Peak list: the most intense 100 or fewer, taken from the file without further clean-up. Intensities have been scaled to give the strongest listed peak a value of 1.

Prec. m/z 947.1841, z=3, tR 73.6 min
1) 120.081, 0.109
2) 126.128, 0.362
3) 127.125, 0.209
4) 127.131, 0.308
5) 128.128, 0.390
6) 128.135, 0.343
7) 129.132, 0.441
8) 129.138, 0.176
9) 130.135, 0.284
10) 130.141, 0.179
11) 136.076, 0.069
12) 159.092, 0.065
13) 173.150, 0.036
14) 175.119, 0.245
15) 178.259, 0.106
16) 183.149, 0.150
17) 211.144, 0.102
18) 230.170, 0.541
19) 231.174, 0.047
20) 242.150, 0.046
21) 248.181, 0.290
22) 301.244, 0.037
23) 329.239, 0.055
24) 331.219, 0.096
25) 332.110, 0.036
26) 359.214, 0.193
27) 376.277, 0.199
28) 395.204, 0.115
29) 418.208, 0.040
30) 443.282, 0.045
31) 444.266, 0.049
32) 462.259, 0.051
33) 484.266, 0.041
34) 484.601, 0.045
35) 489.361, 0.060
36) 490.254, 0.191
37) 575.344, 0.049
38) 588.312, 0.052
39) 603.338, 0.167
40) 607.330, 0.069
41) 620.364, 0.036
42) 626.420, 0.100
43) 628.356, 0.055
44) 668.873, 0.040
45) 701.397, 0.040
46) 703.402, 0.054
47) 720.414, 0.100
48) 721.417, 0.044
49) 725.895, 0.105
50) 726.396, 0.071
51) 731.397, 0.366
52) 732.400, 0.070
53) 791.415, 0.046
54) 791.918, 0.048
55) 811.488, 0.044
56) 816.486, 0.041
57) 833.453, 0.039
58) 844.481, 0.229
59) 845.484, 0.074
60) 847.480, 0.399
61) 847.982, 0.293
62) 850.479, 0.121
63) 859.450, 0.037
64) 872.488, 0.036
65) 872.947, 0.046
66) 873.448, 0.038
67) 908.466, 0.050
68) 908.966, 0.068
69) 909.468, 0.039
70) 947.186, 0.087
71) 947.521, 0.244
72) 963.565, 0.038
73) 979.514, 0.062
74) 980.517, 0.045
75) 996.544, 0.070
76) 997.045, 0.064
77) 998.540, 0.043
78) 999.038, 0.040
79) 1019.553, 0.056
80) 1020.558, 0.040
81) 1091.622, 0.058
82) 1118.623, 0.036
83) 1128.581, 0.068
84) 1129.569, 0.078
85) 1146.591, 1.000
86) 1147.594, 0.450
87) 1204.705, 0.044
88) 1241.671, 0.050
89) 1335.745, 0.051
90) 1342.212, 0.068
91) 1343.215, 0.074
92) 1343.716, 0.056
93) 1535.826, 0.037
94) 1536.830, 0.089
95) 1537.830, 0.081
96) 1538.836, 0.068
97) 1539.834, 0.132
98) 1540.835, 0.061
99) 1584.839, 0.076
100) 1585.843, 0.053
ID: (+229.16)-EMIQLPGTRPILDPSNFLGLQDR (99%)
Mods: a TMT 6/10/11-plex tag on the N-terminus
Monoisotopic mass: 2838.5265 Da
Precursor mass error: +1.4 ppm
Intensity explained: 70%
Cleavages seen: 12 of 22
Source protein: NADPH:adrenodoxin oxidoreductase, mitochondrial (Fdxr, A0A8C2LAK7)
Observed mass: 2838.530 Da
Order taken from the database: P6-R9, P10-D13, P14-N16, G19-L20, Q21-D22
Explained peaks: imm F = 120.081; tag reporter = 126.128; tag reporter = 127.125; tag reporter = 127.131; tag reporter = 128.128; tag reporter = 128.135; tag reporter = 129.132; tag reporter = 129.138; tag reporter = 130.135; tag reporter = 130.141; y1 = 175.119; internal-LP-CO = 183.149; internal-LP = 211.144; tag ion = 230.170; tag ion isotope = 231.174; internal-IQ = 242.150; a1 = 331.219; b1 = 359.214; y3 = 418.208; a2 = 462.259; b2 = 490.254; a3 = 575.344; y5 = 588.312; b3 = 603.338; b9 2+ = 628.356; y6 = 701.397; a4 = 703.402; b4 = 731.397; b4 isotope = 732.400; a5 = 816.486; b5 = 844.481; b5 isotope = 845.484; b13 2+ = 847.480; b13 2+ isotope = 847.982; parent 3+ = 947.186; parent 3+ isotope = 947.521; b16 2+ = 996.544; b16 2+ isotope = 997.045; y10-H2O = 1128.581; y10-NH3 = 1129.569; y10 = 1146.591; y10 isotope = 1147.594; y14 = 1584.839; y14 isotope = 1585.843

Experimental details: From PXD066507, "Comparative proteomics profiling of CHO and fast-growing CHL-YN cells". The sample was obtained from Cricetulus griseus. Recorded for this sample: tmt channels: CHO-K1-IgG cells, CHL-YN-IgG cells, lung tissue (triplicates); fraction: 12. The proteins were cleaved with trypsin. Instrument: Orbitrap Fusion Lumos; fragmentation: HCD.